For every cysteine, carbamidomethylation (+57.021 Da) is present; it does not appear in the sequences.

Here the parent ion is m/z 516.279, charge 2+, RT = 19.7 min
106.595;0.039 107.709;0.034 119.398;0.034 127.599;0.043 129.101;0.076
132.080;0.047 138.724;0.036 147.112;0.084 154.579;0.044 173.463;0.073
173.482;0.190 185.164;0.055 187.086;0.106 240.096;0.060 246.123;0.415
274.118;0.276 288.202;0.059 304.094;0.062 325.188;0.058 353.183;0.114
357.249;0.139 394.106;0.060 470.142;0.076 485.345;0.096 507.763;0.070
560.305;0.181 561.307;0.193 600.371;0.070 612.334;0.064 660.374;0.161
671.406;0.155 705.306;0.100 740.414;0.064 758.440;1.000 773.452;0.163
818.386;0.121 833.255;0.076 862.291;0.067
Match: SWSADKPIK (prob. 0.99)
Modifications: none
Calculated monoisotopic mass: 1030.5447 Da
Explained intensity: 50%
Bonds covered: 6 of 8
Protein's organism: Schizosaccharomyces japonicus
Peptide ends: one end was not made by the enzyme
Order not fixed by the main ion series: S1-W2, P7-I8
Assignments:
| m/z | ion |
|---|---|
| 129.101 | y1-H2O |
| 147.112 | y1 |
| 246.123 | a2 |
| 274.118 | b2 |
| 357.249 | y3 |
| 485.345 | y4 |
| 507.763 | precursor-NH3 2+ |
| 600.371 | y5 |
| 671.406 | y6 |
| 758.440 | y7 |

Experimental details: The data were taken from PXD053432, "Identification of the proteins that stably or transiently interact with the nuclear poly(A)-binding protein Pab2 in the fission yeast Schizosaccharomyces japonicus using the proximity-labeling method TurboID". The origin of the sample is Schizosaccharomyces japonicus. Sample conditions: material: vegetative cells; genotype: Pab2-TurboID fusion; treatment: bait: Pab2-TurboID proximity labeling; extract: streptavidin enrichment of biotinylated proteins. For digestion, trypsin was used. The mass spectrometer used was Orbitrap Fusion, with HCD as the fragmentation method.